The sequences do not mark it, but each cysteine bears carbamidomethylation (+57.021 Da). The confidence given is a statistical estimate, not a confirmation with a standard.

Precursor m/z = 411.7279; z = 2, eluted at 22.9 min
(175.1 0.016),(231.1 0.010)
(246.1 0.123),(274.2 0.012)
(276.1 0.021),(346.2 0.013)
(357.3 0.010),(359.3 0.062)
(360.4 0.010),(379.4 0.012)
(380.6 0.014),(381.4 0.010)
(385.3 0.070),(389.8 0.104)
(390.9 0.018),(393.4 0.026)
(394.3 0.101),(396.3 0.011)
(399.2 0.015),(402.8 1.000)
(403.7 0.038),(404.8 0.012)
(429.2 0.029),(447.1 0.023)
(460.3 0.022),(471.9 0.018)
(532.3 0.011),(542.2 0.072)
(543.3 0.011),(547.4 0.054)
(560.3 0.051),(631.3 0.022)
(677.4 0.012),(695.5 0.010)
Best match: QFSTIAR (prob. 0.98)
PTMs: none; Chemical formula: C36H59N11O11; Calculated mass: 821.4396 Da; Precursor error: +2.1 ppm; Explained intensity: 68%; Bond coverage: 4 of 6; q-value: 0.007; Taxon: Mycobacterium tuberculosis; Precursor neutral mass: 821.441 Da; Order not shown by the fragments: Q1-F2, A6-R7
What each peak is:
ion	m/z
y2	246.1
b2	276.1
y3	359.3
y3 13C	360.4
precursor-H2O²⁺	402.8
b4-NH3	447.1
y4	460.3
y5	547.4
b5-NH3	560.3
b6-NH3	631.3

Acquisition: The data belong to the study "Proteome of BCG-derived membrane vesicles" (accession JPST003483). Species: Mycobacterium tuberculosis variant bovis BCG. Sample details: strain: BCG; material: membrane vesicles; extract: SDS-PAGE in-gel tryptic digest. The peptides come from proteins digested with trypsin. MS instrument: LTQ Orbitrap Velos Pro. Fragment m/z values are accurate only to about 0.5.